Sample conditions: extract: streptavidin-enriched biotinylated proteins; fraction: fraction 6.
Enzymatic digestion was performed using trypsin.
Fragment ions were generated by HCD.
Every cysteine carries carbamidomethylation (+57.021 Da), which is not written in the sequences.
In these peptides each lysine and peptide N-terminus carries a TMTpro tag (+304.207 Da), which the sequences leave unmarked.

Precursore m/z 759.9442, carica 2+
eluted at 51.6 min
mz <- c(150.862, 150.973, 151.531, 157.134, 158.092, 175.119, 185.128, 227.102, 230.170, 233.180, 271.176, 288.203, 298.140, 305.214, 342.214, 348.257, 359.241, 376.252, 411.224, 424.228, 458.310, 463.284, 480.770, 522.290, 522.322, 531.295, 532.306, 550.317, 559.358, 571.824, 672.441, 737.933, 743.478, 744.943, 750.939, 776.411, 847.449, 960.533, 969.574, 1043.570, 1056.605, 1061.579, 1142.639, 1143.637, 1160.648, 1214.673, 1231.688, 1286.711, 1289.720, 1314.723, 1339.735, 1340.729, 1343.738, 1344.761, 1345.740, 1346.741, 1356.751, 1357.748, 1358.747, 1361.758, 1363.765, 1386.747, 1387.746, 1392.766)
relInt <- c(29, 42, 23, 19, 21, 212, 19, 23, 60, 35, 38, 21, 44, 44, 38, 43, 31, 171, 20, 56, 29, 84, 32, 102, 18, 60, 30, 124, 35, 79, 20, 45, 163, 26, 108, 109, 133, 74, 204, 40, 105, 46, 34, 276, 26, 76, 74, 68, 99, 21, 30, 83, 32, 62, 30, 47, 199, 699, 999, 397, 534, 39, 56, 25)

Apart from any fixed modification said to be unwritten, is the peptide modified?
No reportable modification.

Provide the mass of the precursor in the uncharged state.
Result 1517.874 Da; calc: (m/z − 1.00728) × 2.

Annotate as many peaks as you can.
175.119 y1 +R, 288.203 y2 +I, 359.241 y3 +A, 458.310 y4 +V, 559.358 y5 +T, 672.441 y6 +L, 743.478 y7 +A, 969.574 y9 +PE, 1056.605 y10 +S, 1143.637 y11 +S, 376.252 b1 +A, 463.284 b2 +S, 550.317 b3 +S, 776.411 b5 +PE, 847.449 b6 +A, 960.533 b7 +L, 1061.579 b8 +T, 1160.648 b9 +V, 1231.688 b10 +A, 1344.761 b11 +I, 158.092 y1-NH3, 271.176 y2-NH3, 342.214 y3-NH3, 532.306 b3-H2O, 1043.570 b8-H2O, 1142.639 b9-H2O, 348.257 a1, 522.322 a3, 750.939 p-H2O²⁺, 298.140 internal-PEA, 411.224 internal-PEAL, 305.214 intact tag

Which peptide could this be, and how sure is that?
ASSPEALTVAIR (prob. 0.99)